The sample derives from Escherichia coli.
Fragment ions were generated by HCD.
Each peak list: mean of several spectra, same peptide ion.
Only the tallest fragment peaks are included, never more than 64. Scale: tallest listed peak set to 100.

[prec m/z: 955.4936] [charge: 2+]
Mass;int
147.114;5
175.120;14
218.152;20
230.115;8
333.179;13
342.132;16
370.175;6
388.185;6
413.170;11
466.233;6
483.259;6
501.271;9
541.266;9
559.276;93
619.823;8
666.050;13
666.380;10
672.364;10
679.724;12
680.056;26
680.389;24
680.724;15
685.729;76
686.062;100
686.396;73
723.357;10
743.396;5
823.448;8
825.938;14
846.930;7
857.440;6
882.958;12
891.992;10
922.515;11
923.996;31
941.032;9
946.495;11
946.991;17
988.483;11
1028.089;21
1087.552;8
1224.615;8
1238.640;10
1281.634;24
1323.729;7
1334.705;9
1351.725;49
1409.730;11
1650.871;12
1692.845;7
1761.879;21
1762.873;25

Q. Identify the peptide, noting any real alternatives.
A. GTTQLKGHVMNALPEDAK 99%

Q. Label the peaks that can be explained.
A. 147.114 (y(1)), 218.152 (y(2)), 230.115 (internal TQ), 333.179 (y(3)), 342.132 (internal PED), 370.175 (b(4)-H2O), 388.185 (b(4)), 413.170 (internal PEDA), 483.259 (b(5)-H2O), 501.271 (b(5)), 541.266 (y(5)-H2O), 559.276 (y(5)), 619.823 (b(12)^2), 672.364 (y(6)), 743.396 (y(7)), 823.448 (b(8)), 825.938 (y(15)^2), 846.930 (b(16)^2), 857.440 (y(8)), 922.515 (b(9)), 946.495 (prec-H2O^2), 946.991 (prec-NH3^2), 988.483 (y(9)), 1087.552 (y(10)), 1224.615 (y(11)), 1238.640 (b(12)), 1281.634 (y(12)), 1323.729 (a(13)), 1334.705 (b(13)-NH3), 1351.725 (b(13)), 1409.730 (y(13)), 1650.871 (y(15)), 1692.845 (b(16))